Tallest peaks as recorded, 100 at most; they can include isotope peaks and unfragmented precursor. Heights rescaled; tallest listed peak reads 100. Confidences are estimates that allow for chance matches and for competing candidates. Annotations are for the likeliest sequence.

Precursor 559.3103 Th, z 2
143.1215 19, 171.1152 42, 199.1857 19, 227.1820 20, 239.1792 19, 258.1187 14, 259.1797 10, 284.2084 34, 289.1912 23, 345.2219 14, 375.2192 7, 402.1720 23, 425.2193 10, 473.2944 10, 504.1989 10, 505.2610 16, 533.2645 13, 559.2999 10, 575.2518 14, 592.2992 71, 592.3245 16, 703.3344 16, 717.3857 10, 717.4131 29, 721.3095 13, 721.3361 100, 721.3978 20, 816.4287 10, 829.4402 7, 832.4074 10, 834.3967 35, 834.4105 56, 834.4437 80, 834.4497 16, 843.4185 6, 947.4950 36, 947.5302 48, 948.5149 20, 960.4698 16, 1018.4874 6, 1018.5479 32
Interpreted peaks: 289.19 y3+, 505.26 y5+, 592.30 y6+, 721.34 y7+, 834.41 y8+, 947.50 y9+, 1018.55 y10+, 171.12 b2+, 284.21 b3+, 829.44 b8+, 575.25 y6-NH3+, 703.33 y7-H2O+, 816.43 y8-H2O+, 143.12 a2+
Top hit: VAILESSEAAK
P(correct): 0.99
Elemental formula: C48H84N12O18
Monoisotopic mass: 1116.6027 Da
Error: +3.0 ppm
Share of listed intensity explained: 48%
Bond coverage: 7 of 10
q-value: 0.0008
Order taken from the database: S7-E8, A9-K11

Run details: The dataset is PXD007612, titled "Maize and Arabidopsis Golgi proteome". Species in the dataset: Arabidopsis thaliana and Zea mays. The sample was digested using trypsin. The spectra were recorded on TripleTOF 5600.